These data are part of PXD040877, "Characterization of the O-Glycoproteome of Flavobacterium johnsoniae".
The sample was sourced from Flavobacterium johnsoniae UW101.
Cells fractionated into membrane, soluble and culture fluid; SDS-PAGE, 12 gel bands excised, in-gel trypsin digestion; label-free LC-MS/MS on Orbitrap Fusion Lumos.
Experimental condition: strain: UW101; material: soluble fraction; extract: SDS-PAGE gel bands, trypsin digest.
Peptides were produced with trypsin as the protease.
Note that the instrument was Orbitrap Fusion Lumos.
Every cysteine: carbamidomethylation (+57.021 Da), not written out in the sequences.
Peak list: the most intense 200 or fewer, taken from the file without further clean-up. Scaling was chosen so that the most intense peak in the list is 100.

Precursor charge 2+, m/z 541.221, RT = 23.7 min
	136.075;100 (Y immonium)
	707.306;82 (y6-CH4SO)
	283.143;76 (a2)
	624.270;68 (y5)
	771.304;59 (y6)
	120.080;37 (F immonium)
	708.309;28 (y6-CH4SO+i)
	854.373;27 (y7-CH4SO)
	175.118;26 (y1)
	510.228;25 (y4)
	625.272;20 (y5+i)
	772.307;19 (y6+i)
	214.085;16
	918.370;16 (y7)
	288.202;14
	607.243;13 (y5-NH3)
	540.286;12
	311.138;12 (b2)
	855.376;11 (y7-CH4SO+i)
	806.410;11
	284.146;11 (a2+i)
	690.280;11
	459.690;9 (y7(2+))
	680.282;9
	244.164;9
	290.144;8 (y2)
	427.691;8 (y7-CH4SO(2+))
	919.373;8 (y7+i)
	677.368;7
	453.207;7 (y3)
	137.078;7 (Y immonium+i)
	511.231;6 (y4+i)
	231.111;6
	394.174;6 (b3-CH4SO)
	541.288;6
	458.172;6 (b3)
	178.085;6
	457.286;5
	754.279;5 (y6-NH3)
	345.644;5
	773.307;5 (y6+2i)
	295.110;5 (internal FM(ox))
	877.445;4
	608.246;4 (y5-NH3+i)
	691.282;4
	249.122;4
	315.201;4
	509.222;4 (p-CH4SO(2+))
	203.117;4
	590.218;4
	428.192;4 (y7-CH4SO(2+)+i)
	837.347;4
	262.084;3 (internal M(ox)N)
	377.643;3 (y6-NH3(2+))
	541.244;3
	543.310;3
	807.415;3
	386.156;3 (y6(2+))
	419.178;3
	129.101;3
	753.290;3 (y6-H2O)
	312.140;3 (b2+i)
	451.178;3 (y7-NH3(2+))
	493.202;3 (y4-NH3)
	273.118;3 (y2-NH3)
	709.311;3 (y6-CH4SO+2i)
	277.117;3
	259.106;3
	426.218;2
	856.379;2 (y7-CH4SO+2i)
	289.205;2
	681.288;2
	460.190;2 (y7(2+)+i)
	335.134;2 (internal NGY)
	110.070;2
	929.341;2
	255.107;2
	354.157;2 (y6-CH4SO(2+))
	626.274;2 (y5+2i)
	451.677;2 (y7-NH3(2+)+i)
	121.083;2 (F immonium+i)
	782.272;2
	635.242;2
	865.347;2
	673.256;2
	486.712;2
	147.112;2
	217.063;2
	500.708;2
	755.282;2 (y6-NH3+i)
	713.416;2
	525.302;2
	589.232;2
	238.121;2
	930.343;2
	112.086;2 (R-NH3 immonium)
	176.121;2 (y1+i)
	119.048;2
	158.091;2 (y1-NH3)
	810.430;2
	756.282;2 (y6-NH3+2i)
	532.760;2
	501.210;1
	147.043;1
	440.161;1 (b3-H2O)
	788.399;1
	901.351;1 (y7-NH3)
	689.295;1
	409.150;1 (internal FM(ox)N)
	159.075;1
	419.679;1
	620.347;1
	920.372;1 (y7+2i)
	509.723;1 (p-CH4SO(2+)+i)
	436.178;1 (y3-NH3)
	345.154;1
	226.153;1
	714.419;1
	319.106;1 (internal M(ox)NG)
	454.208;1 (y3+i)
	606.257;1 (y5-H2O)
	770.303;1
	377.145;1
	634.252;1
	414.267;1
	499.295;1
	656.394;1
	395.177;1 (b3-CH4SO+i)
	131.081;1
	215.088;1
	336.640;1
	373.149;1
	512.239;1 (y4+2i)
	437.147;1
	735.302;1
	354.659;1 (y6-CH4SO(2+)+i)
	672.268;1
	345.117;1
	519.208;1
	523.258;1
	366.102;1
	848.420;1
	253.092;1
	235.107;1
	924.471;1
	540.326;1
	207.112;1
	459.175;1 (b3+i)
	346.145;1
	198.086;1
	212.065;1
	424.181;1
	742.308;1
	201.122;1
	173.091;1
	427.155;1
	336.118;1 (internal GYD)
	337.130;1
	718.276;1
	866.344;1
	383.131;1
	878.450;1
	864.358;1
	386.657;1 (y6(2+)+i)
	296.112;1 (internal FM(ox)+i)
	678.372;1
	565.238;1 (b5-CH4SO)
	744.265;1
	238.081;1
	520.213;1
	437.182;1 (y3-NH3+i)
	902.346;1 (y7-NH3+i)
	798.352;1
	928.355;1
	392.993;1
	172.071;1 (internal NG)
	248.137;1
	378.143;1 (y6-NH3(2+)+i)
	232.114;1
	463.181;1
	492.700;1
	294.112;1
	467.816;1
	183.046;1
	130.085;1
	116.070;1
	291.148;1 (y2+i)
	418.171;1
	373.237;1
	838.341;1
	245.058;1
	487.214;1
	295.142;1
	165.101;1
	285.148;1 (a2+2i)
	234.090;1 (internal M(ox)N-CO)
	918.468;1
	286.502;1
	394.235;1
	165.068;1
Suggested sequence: YFM(ox)NGYDR
Conf.: 99%
Could also be: -
Molecular formula: C48H64N12O15S
Share of listed intensity explained: 74%
Protein's organism: Flavobacterium johnsoniae